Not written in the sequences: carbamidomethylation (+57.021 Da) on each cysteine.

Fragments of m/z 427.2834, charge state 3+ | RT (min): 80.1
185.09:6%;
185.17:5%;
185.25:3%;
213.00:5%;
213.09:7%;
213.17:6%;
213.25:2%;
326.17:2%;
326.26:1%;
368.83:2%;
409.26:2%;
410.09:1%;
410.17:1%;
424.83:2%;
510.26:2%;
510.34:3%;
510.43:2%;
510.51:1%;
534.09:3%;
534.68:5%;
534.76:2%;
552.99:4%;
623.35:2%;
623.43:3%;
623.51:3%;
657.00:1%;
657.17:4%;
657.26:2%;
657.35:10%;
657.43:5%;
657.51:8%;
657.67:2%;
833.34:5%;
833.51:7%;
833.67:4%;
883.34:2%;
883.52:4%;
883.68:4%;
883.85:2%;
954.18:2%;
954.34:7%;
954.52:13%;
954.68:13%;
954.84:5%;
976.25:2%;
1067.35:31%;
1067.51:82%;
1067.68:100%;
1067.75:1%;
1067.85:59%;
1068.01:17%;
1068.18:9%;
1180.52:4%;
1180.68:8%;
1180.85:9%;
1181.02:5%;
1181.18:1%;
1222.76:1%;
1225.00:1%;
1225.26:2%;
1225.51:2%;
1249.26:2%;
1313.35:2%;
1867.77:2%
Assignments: y6 657.35 | y8 +II 883.52 | y9 +A 954.52 | y10 +I 1067.68 | y10++ 534.68 | y11 +L 1180.85 | b2 +VL 213.09 | b3 +I 326.17 | b5 +AI 510.34 | b6 +I 623.43 | a2 185.09
Top candidate: VLIAIIPGDLKK
Confidence: 98%
Mods: none
Calculated mass: 1278.8275 Da
Error: +0.7 ppm
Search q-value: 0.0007
Neutral mass: 1278.828 Da

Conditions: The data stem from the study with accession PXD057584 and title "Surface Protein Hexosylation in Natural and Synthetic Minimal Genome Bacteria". Organisms in this study: Mycoplasmoides genitalium G37 and Mycoplasma mycoides subsp. capri str. GM12. The study tests whether the surface protein hexosylation system, which uses hexoses cleaved from exogenous oligosaccharides, is conserved in minimal-genome mycoplasmas, including the synthetic minimal bacterium JCVI-Syn3A. Membrane-enriched proteins were digested and analysed by LC-MS/MS to find hexosylated peptides and sites. Sample details: strain: JCVI-Syn3A; material: membrane-enriched cell fraction; genotype: synthetic minimal genome; medium: SP4 medium with 3 mg/mL maltose; time: stationary phase; extract: trypsin/Lys-C digest, C18 cleanup. Protease used: trypsin. Measured on LTQ Orbitrap Velos Pro. Fragment m/z values are accurate only to about 0.5.